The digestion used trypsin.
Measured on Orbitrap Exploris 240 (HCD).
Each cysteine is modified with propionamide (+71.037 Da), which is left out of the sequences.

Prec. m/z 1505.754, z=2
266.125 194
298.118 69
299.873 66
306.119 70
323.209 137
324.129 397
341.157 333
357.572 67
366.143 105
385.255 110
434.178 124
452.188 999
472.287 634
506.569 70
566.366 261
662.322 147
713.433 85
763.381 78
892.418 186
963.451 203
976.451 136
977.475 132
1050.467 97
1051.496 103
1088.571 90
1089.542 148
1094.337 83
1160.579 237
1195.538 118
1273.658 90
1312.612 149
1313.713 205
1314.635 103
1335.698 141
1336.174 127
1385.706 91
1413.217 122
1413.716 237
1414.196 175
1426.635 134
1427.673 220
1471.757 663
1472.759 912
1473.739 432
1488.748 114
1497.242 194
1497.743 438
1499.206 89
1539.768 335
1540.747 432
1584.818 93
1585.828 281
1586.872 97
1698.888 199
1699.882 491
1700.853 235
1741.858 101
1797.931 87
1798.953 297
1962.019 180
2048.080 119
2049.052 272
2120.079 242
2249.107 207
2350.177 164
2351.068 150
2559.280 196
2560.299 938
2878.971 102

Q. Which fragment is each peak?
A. y3 +PLR at 385.255; y4 +S at 472.287; y8 at 976.451; y9 +L at 1089.542; y10 +A at 1160.579; y11 +I at 1273.658; y13 +PT at 1471.757; y14 +L at 1584.818; y15 +N at 1698.888; y16 +V at 1797.931; y18 +SY at 2048.080; y23 at 2559.280; b3 +ADH at 324.129; b4 +Q at 452.188; b6 +PL at 662.322; b7 +T at 763.381; b8 +E at 892.418; b9 +A at 963.451; b10 +S at 1050.467; b12 +YV at 1312.612; b13 +N at 1426.635; b14 +L at 1539.768; y24-NH3++ at 1335.698; b3-H2O at 306.119; b4-H2O at 434.178; b11-H2O at 1195.538; prec-NH3++ at 1497.242; y13 isotope at 1472.759; prec-NH3++ isotope at 1497.743

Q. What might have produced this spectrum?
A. ADHQPLTEASYVNLPTIALCNTDSPLR, 0.99

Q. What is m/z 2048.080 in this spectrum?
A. m/z 2048.080 = y18; the last 18 residues (SYVNLPTIALCNTDSPLR), charge 1+.